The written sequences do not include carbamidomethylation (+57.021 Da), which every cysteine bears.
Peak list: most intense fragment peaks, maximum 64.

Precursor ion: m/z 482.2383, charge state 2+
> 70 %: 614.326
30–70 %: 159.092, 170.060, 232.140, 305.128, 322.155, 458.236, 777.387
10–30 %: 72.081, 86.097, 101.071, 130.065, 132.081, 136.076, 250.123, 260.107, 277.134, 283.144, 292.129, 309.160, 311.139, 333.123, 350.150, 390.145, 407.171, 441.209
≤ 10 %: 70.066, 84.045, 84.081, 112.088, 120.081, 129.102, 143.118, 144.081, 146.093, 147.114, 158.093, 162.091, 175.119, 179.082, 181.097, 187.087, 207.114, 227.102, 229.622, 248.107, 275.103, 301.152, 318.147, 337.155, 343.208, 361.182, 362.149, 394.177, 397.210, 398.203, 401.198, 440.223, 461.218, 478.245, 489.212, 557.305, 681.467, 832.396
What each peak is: 175.119: y1, 232.140: y2, 361.182: y3, 458.236: y4, 229.622: y4(2+), 557.305: y5, 614.326: y6, 777.387: y7, 350.150: b2, 407.171: b3, 158.093: y1-NH3, 440.223: y4-H2O, 441.209: y4-NH3, 322.155: a2, 227.102: int PE, 70.066: immonium P, 72.081: immonium V, 84.045: immonium E-H2O, 112.088: immonium R-NH3, 136.076: immonium Y, 159.092: immonium W
Best hit: WYGVPEGR
Est. probability: 99%
Calculated monoisotopic mass: 962.4610 Da
Mass error: +1.1 ppm
Share of listed intensity explained: 57%
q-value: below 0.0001
Protein: inorganic diphosphatase (SMACR_08112, A0A8S8ZD25)
Precursor neutral mass: 962.462 Da
Residues the ladder does not order: none

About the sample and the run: Sample origin: Sordaria macrospora. Sample details: strain: R19027 (wild type); genotype: wild type; genome: PRJNA391581; material: mycelium; time: 7 days; medium: BMM liquid medium; method: trypsin digestion, pH 8. Proteins were cut into peptides with trypsin.